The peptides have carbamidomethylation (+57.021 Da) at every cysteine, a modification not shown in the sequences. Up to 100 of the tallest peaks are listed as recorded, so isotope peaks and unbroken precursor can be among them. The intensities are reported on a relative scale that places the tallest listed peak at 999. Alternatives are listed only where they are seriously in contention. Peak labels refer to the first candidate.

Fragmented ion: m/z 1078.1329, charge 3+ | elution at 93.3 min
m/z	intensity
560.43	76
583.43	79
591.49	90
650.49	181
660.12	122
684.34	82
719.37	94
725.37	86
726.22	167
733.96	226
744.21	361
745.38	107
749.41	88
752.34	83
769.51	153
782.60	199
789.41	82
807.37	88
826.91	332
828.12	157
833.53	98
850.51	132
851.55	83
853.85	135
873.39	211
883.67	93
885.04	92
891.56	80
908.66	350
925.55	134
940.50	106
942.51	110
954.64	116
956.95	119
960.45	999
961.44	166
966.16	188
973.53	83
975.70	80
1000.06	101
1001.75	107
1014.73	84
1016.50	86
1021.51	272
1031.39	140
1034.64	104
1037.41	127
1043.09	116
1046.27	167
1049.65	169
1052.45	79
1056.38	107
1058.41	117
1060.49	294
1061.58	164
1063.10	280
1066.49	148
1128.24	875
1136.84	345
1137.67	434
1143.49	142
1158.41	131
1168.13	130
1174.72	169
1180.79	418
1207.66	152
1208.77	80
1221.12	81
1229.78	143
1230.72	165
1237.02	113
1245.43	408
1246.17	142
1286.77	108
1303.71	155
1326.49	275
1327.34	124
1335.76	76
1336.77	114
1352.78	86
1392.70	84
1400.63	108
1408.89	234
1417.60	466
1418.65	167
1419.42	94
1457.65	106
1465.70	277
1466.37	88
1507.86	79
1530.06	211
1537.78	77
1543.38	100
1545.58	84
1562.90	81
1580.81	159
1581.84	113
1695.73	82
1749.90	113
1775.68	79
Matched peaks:
733.96	b12²⁺
744.21	y5 or b6
769.51	b13²⁺
826.91	b14²⁺
873.39	y6
908.66	b15²⁺
960.45	y7
961.44	y7 iso1
966.16	b16²⁺
973.53	b8
1128.24	b19-H2O²⁺
1136.84	b19²⁺
1174.72	y9
1180.79	b20²⁺
1207.66	b10
1208.77	b10 iso1
1245.43	y20²⁺ or b21²⁺
1326.49	b22²⁺
1335.76	b11
1400.63	y11-NH3
1417.60	y11
1418.65	y11 iso1
1465.70	b24²⁺
1537.78	b13
1580.81	y12
1581.84	y12 iso1
1695.73	y13
Putative IDs:
1) YHADKETQYAQMADYDQTISEYYDQR [0.99]
Modified residues: none; Formula: C140H198N36O51S; Calculated monoisotopic mass: 3231.3727 Da; Intensity explained: 44%; Bond coverage: 13 of 25; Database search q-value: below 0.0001; Protein: NADPH-dependent oxidoreductase (nfrA, Q99WJ6); Taxon: Staphylococcus aureus; Order taken from the database: Y1-Q8, Y9-A10, T18-I19, E21-Y22, Y23-D24, Q25-R26

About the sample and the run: The sample was obtained from Staphylococcus aureus subsp. aureus str. Newman. Peptides were generated by digestion with trypsin. Tandem mass spectra were obtained by CID. MS2 resolution: low (0.5 m/z tolerance).